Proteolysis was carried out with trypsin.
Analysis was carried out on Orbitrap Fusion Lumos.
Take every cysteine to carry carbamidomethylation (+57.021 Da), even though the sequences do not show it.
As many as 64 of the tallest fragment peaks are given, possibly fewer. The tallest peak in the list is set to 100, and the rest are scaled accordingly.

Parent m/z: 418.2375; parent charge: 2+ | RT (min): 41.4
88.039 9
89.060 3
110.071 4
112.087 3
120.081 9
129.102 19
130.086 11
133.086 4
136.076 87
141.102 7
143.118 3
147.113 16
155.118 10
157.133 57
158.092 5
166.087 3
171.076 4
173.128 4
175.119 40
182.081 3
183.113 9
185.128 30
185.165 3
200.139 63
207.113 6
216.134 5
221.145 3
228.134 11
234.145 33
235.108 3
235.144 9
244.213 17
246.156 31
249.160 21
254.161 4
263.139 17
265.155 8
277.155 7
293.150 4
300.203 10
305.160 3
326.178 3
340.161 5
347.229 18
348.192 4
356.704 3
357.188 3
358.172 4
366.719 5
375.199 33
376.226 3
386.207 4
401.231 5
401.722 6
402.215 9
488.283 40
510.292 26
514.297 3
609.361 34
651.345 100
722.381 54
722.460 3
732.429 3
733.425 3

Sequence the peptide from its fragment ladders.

From precursor m/z 418.2375 and charge 2+, the neutral mass comes to 834.460 Da.

The y series is read from the C-terminus and starts from water plus a proton (19.018):
y1 175.119: +156.101 = R
y2 246.156: +71.037 = A
y3 375.199: +129.043 = E
y4 488.283: +113.084 = L/I
y5 651.345: +163.062 = Y
y6 722.381: +71.036 = A
How far from the last y ion to MH+? 113.09 = L/I

For the b series, read from the N-terminus and start from a proton (1.007):
b2 185.128: +184.121 = possibly A + L/I
b3 348.192: +163.064 = Y

matched_peptide = LAYIEAR; calculated_mass = 834.460 Da. These steps cannot tell L from I.

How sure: almost certain
Peak labels:
  175.119 y1
  246.156 y2
  375.199 y3
  488.283 y4
  651.345 y5
  326.178 y5^2
  722.381 y6
  185.128 b2
  348.192 b3
  158.092 y1-NH3
  357.188 y3-H2O
  358.172 y3-NH3
  157.133 a2
  207.113 internal AY-CO
  235.108 internal AY
  249.160 internal YI-CO
  277.155 internal YI
  112.087 Imm-R-NH3
  136.076 Imm-Y